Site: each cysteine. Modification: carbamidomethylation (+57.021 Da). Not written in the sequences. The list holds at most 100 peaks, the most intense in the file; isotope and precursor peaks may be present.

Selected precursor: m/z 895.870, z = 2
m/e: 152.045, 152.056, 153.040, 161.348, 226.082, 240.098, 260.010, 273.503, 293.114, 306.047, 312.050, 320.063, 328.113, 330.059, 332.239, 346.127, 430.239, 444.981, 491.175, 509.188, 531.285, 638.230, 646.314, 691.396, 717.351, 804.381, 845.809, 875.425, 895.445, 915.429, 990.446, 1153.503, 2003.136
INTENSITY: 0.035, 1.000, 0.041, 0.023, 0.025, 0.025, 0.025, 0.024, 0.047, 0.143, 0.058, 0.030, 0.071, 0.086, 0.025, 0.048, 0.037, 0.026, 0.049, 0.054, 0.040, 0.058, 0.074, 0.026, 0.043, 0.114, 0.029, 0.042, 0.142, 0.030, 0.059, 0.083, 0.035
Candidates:
* (fo)-SETYEYDASADTPASR 70%
* S(fo)ETYEYDASADTPASR 10%
* SET(fo)YEYDASADTPASR 5%
Positional isomers that this scan does not fully resolve.
Protein: Nop domain-containing protein (nol-58, O45012)
Location: 420-435
Precursor neutral mass: 1789.725 Da
Assignments, taking the likeliest candidate:
ion	m/z
b3-H2O	328.113
b3	346.127
y4	430.239
b4-H2O	491.175
b4	509.188
y5	531.285
b5	638.230
y6	646.314
y7	717.351
y8	804.381
y9	875.425
y10	990.446
y11	1153.503

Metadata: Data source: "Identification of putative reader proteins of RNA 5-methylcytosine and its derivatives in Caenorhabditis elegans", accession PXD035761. The sample was obtained from Caenorhabditis elegans. Peptides were generated by digestion with trypsin. Mass spectrometer: Q Exactive. The software merged each recognised isotope cluster into one peak at charge 1.